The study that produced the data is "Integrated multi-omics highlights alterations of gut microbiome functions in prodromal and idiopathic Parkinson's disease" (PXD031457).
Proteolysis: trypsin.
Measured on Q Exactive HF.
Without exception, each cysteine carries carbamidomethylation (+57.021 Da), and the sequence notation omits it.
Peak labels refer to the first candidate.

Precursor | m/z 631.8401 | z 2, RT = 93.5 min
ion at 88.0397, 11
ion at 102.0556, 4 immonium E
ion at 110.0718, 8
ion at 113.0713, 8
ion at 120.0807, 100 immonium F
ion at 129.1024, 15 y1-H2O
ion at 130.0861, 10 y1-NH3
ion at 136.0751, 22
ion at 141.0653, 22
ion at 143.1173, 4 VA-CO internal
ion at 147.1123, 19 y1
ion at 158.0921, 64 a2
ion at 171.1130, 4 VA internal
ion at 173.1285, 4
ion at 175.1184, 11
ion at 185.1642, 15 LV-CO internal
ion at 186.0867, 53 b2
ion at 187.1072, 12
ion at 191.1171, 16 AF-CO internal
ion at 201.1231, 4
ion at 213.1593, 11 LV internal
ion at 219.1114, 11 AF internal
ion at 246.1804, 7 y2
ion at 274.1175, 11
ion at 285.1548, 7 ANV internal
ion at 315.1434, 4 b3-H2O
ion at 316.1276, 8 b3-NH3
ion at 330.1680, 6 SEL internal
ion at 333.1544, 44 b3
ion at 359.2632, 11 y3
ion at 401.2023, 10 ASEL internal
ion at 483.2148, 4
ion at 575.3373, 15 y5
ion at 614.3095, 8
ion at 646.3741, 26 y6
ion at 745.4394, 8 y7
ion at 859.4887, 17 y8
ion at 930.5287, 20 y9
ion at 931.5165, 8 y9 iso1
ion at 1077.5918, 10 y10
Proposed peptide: NAFANVASELVK (prob. 99%)
Molecular formula: C56H91N15O18 | Monoisotopic mass: 1261.6667 Da | Cleavages seen: 9 of 11 | Measured neutral mass: 1261.666 Da